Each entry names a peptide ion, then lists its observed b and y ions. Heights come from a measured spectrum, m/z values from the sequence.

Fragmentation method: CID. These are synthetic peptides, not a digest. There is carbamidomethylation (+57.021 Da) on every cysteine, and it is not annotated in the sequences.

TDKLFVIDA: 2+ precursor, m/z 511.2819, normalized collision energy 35
[
(205.082 43.0) = y2
(217.082 3.0) = b2
(318.166 30.0) = y3
(345.177 6.0) = b3
(352.703 3.0) = b6++
(403.245 2.0) = y7++
(409.245 10.0) = b7++
(417.234 20.0) = y4
(458.261 7.0) = b4
(460.758 3.0) = y8++
(466.758 100.0) = b8++
(564.303 9.0) = y5
(605.329 27.0) = b5
(677.387 5.0) = y6
(704.398 55.0) = b6
(805.482 13.0) = y7
(817.482 81.0) = b7
(932.509 3.0) = b8
]

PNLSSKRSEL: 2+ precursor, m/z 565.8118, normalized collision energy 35
[
(212.103 73.8) = b2
(325.187 27.9) = b3
(392.227 8.2) = b7++
(403.722 6.6) = y7++
(412.219 6.6) = b4
(435.743 3.3) = b8++
(460.264 24.6) = y8++
(500.265 88.5) = b9++
(504.278 18.0) = y4
(517.285 63.9) = y9++
(632.373 24.6) = y5
(719.405 22.9) = y6
(783.447 3.3) = b7
(806.437 100.0) = y7
(870.479 8.2) = b8
(919.521 41.0) = y8
(1033.564 1.6) = y9
]

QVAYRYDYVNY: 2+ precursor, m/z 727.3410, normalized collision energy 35
[
(228.134 3.0) = b2
(296.124 40.0) = y2
(299.171 3.0) = b3
(395.193 9.0) = y3
(462.235 3.0) = b4
(530.248 7.0) = b8++
(558.256 10.0) = y4
(578.259 4.0) = y8++
(579.783 10.0) = b9++
(613.777 16.0) = y9++
(618.336 7.0) = b5
(636.804 100.0) = b10++
(663.312 7.0) = y10++
(673.283 7.0) = y5
(781.399 6.0) = b6
(836.346 4.0) = y6
(896.426 17.0) = b7
(992.447 7.0) = y7
(1059.489 27.0) = b8
(1155.510 7.0) = y8
(1158.558 87.0) = b9
(1226.548 22.0) = y9
(1272.601 2.0) = b10
]